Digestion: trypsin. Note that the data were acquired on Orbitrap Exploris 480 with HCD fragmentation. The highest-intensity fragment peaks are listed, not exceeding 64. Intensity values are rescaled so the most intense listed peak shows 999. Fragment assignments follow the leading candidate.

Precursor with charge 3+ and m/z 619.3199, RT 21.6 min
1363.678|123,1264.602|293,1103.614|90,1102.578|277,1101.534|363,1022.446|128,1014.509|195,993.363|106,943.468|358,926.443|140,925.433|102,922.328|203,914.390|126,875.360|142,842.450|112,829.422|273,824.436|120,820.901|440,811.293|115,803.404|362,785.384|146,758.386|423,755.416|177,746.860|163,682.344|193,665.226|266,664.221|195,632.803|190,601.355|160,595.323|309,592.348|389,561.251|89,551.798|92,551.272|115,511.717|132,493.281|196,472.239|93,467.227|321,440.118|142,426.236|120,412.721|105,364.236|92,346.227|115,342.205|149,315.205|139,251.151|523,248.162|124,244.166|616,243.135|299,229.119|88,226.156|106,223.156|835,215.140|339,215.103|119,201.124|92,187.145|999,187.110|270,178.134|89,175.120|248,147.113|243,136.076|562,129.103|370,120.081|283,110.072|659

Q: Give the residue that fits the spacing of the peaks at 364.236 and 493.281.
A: Gap: 129.045 | Match: glutamate (E) | Residue mass: 129.043

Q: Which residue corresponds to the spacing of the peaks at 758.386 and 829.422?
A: Observed 71.036, residue mass 71.037, matched to alanine (A).

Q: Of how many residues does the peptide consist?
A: The peptide is 15 residues long.

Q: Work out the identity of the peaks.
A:
mz,ion
175.120,y1
467.227,y3
595.323,y4
758.386,y5
829.422,y6
943.468,y7
472.239,y7^2+
1014.509,y8
1101.534,y9
551.272,y9^2+
1264.602,y10
632.803,y10^2+
1363.678,y11
682.344,y11^2+
746.860,y12^2+
803.404,y13^2+
251.151,b2
364.236,b3
493.281,b4
592.348,b5
755.416,b6
842.450,b7
926.443,y7-NH3
346.227,b3-H2O
824.436,b7-H2O
412.721,b7-H2O^2+
223.156,a2
201.124,int. EV-CO
215.140,int. IE-CO
229.119,int. EV
243.135,int. IE
342.205,int. IEV
110.072,immonium H
136.076,immonium Y

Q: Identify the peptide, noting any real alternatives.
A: HIIEVYSANAYKYER [high]

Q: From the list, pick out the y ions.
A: y1, y3, y4, y5, y6, y7, y8, y9, y10, y11, y12 and y13.

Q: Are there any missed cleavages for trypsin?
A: 1 found, after K12.